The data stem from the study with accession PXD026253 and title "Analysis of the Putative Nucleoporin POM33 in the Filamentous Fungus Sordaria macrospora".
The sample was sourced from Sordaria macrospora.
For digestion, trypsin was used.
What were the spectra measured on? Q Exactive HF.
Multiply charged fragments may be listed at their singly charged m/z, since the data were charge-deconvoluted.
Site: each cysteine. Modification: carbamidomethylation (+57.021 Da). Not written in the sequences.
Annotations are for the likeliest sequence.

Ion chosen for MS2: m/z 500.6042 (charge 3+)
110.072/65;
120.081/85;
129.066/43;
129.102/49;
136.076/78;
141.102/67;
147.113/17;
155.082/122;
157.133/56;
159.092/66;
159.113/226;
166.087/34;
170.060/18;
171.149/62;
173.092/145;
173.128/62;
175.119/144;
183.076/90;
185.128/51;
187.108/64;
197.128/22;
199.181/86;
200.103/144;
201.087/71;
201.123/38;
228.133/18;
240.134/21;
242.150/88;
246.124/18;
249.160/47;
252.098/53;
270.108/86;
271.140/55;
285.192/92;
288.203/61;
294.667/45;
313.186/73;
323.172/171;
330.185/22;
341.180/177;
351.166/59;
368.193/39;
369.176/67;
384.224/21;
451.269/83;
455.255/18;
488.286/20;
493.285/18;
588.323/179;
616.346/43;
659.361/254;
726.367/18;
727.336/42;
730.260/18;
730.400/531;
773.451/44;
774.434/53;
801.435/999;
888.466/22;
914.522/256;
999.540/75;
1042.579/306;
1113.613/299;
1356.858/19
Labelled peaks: imm H = 110.072, internal AG = 129.066, imm Y = 136.076, internal AI-CO = 157.133, internal SV-CO = 159.113, a2 = 173.092, y1 = 175.119, b2-H2O = 183.076, internal AI = 185.128, internal SV = 187.108, internal AGA = 200.103, b2 = 201.087, internal VAG = 228.133, internal GAI = 242.150, b3-H2O = 270.108, y2 = 288.203, y4++ = 294.667, internal AGAI = 313.186, y5++ = 330.185, b4-H2O = 369.176, y3 = 451.269, y9++ = 493.285, y4 = 588.323, y5 = 659.361, y6 = 730.400, y7 = 801.435, y8 = 914.522, y10 = 1042.579, y11 = 1113.613
Hits:
1. EASVAGAIAAAHYIR 99%
Modified residues: none
Calculated mass: 1498.7892 Da
Matched intensity: 71%
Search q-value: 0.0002
Protein: Fructose-bisphosphate aldolase (SMACR_08213, A0A8S8ZDL3)
Observed mass: 1498.791 Da
Residues the ladder does not order: E1-A2, S3-V4